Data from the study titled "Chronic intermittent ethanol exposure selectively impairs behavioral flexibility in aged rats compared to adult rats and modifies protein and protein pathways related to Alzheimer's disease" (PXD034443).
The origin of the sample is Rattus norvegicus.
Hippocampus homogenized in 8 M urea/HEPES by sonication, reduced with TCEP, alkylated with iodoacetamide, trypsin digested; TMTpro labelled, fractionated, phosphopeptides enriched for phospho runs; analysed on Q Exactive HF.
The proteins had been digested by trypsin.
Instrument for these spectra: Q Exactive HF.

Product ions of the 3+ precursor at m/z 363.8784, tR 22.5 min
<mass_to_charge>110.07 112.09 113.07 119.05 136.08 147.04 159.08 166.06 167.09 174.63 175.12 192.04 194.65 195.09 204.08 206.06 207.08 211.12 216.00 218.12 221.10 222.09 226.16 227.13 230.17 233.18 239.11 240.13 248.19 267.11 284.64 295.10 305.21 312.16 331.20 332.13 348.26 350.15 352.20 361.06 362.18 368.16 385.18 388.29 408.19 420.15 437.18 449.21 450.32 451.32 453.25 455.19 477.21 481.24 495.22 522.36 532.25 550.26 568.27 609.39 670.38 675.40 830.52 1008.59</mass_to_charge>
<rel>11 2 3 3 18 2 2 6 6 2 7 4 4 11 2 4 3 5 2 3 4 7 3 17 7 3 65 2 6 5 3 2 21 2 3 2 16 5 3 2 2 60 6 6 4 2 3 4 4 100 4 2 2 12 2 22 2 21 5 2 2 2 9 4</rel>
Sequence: THEISAK(+304.21) - 0.95
Modified residues: a TMTpro tag on K7
Molecular formula: C41[13C]7H81N11[15N]2O15
Theoretical neutral mass: 1088.6151 Da
Precursor mass error: -1.6 ppm
Share of listed intensity explained: 63%
Bonds covered: 5 of 6
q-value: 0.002
From protein: Heat shock protein 105 kDa (Hsph1, Q66HA8)
Protein's organism: Rattus norvegicus
Neutral mass: 1088.613 Da
Stretches of unproven order: T1-H2
Annotation:
110.07  Imm-H
159.08  int. SA
211.12  a2
221.10  b2-H2O
226.16  y1++
239.11  b2
267.11  int. HE
284.64  b5++
305.21  whole tag
350.15  b3-H2O
368.16  b3
451.32  y1
453.25  a4
481.24  b4
522.36  y2
550.26  b5-H2O
568.27  b5
609.39  y3